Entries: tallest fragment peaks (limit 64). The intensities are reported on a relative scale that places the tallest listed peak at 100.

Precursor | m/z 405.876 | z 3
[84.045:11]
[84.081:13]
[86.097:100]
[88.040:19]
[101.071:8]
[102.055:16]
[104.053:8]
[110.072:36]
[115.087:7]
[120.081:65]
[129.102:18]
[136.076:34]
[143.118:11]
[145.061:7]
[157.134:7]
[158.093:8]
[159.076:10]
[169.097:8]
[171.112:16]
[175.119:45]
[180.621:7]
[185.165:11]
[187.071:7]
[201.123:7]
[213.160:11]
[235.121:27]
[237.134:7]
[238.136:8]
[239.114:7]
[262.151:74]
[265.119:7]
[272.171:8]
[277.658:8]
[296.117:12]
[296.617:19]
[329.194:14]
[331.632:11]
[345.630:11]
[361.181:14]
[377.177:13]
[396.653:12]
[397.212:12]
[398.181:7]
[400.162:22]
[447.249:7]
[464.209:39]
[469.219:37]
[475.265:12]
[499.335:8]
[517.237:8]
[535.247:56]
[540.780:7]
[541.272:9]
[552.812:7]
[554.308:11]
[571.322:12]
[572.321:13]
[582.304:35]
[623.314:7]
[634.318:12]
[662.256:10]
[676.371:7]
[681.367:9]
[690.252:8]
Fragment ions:
| m/z | ion |
|---|---|
| 86.10 | imm(L/I) |
| 262.15 | y2+ |
| 535.25 | y5+ |
| 175.12 | y1+ |
| 464.21 | y4+ |
| 469.22 | b4+ |
| 110.07 | imm(H) |
| 582.30 | b5+ |
| 136.08 | imm(Y) |
| 235.12 | b2+ |
| 88.04 | imm(D) |
| 171.11 | internal VA |
| 377.18 | y3+ |
| 634.32 | y6+ |
| 143.12 | internal VA-CO |
| 213.16 | internal IV |
| 554.31 | a5+ |
| 185.17 | internal IV-CO |
| 159.08 | internal AS |
| 681.37 | b6+ |
| 517.24 | y5-H2O+ |
| 158.09 | y1-NH3+ |
| 398.18 | b3+ |
Top candidate: PHYAIVASDSR
Confidence: 0.99
Runners-up: n/a
From protein: Small ribosomal subunit protein bS16 (rpsP, A1B8V3)
Residues: 16-26
Measured neutral mass: 1214.606 Da

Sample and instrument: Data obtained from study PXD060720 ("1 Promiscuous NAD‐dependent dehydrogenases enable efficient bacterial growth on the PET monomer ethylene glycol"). Organism: Paracoccus denitrificans SD1. Conditions of this sample: material: cells. The digesting enzyme was trypsin. Instrument: Orbitrap Exploris 480; fragmentation: HCD.